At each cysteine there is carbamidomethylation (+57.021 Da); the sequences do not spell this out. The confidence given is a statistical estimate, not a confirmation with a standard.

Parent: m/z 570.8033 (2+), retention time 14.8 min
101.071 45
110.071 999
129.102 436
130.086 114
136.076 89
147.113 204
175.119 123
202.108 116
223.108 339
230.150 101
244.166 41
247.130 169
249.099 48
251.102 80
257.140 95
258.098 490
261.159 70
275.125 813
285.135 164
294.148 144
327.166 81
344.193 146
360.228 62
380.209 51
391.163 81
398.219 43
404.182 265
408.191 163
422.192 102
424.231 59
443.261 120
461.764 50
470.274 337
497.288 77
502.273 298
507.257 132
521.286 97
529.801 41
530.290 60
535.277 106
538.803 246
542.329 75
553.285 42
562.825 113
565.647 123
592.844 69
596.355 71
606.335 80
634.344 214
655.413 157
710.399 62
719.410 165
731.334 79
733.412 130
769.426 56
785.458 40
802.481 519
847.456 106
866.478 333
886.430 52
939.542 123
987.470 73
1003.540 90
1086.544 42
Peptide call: HHFLVVNM[Oxidation]K
P(correct): 0.99
Competing matches: -
Calculated mass: 1139.5910 Da
Mass error: +0.9 ppm
Cleavages seen: 8 of 8
Protein: Phosphatidylethanolamine-binding protein 1 (PEBP1, P30086)
Protein positions: 85-93
Organism: Homo sapiens
Residues whose order the peaks leave open: none
Fragment matches: y1 (147.11), y2 (294.15), y3 (408.19), y4 (507.26), y6 (719.41), y7 (866.48), y8 (1003.54), y8++ (502.27), b2 (275.13), b3 (422.19), b4 (535.28), b5 (634.34), b6 (733.41), b7 (847.46), b7++ (424.23), y1-H2O (129.10), y1-NH3 (130.09), y2-CH4SO (230.15), y3-CH4SO (344.19), y3-NH3 (391.16), y4-CH4SO (443.26), y5-CH4SO (542.33), y6-CH4SO (655.41), y7-CH4SO (802.48), y8-CH4SO (939.54), y8-CH4SO++ (470.27), b3-H2O (404.18), a2 (247.13), parent-CH4SO++ (538.80), internal-HF-CO (257.14), internal-FL (261.16), internal-HF (285.14), internal-FLV (360.23), internal-HFL (398.22), internal-HFLV (497.29), imm(H) (110.07)

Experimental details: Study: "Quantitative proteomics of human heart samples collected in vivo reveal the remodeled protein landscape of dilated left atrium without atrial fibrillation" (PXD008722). Species: Homo sapiens. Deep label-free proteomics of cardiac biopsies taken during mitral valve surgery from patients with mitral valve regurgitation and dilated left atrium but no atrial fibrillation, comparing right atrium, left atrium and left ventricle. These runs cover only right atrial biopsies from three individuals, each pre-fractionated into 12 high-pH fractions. Peptides were generated by digestion with trypsin. Run on Q Exactive, fragmented with HCD.